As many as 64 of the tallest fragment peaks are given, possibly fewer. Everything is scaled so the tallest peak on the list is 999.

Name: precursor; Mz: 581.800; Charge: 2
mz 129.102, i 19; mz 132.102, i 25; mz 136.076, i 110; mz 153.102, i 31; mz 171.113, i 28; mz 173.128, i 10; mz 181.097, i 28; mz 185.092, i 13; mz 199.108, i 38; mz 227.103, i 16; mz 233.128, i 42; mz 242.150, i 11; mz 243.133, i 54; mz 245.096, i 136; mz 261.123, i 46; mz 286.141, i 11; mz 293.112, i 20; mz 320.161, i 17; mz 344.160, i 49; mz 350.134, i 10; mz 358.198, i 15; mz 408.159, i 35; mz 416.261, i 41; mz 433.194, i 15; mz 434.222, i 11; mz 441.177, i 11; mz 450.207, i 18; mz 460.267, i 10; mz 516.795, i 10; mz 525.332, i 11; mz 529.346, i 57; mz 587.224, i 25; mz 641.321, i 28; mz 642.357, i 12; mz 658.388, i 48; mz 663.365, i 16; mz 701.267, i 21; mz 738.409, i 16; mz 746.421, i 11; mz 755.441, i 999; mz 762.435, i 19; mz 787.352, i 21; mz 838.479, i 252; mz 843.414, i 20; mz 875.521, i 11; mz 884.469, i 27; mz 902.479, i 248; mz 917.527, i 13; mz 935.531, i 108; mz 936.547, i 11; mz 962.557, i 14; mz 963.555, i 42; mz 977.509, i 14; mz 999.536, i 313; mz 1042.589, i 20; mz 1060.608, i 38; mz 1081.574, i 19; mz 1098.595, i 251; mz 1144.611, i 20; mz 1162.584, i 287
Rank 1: YPM(+15.99)PELGRAL - secure, 99%
Modifications: oxidation on M3; Share of listed intensity explained: 68%; Bonds covered: 7 of 9; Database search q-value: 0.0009; Source protein: Granule associated Rac and RHOG effector protein 1 (GARRE1, O15063); Protein positions: 32-41; Organism: Homo sapiens; Residues whose order the peaks leave open: G7-A9
Ions assigned:
132.102: y1
416.261: y4
529.346: y5
658.388: y6
755.441: y7
902.479: y8
999.536: y9
261.123: b2
408.159: b3
738.409: y7-NH3
838.479: y8-CH4SO
884.469: y8-H2O
935.531: y9-CH4SO
344.160: b3-CH4SO
233.128: a2
171.113: internal LG
227.103: internal PE
243.133: internal EL
245.096: internal PM(+15.99)
136.076: imm. Y
Likely also present: TPSLVKSTSQL, charge 2, m/z 580.83; its peaks: b2 199.108, b3 286.141, y6 663.365, y7 762.435, y8 875.521, y9 962.557

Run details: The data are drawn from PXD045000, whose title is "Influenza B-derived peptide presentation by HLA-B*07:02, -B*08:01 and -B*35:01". The sample was obtained from Homo sapiens. Experimental condition: strain: C1R.B*07:02; material: B-lymphoblastoid cells; genotype: transfected with HLA-B*07:02; treatment: uninfected; extract: HLA class I peptides immunopurified with W6/32 antibody; fraction: pool 4. No protease step here; the peptides were measured undigested. The instrument was Q Exactive.